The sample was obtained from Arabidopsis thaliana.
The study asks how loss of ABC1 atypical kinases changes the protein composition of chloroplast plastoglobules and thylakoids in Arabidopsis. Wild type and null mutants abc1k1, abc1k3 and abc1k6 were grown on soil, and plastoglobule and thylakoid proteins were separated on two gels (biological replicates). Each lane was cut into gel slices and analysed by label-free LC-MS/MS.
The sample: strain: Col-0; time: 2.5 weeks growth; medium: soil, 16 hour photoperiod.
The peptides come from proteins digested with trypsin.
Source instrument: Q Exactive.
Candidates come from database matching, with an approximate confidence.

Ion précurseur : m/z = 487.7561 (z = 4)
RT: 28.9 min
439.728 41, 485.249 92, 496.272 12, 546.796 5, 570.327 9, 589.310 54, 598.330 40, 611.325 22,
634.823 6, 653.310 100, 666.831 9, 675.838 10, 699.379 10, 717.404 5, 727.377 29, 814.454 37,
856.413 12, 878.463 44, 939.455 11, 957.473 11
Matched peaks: 653.310 [y5]; 878.463 [y7]; 439.728 [y7^2]; 496.272 [y8^2]; 546.796 [y9^2]; 611.325 [y10^2]; 675.838 [y11^2]; 485.249 [b4]; 598.330 [b5]; 727.377 [b6]; 856.413 [b7]; 957.473 [b8]; 589.310 [y5-64]; 717.404 [y6-64]; 814.454 [y7-64]; 666.831 [y11-18^2]; 939.455 [b8-18]; 699.379 [a6]
Match: VRNDLEETLPKPYM[+15.9949]AR
Match confidence: 90%
Other contenders: n/a
Theoretical neutral mass: 1946.9884 Da
Error: +3.5 ppm
Cleavages seen: 7 of 15
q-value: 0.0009
Neutral mass: 1946.995 Da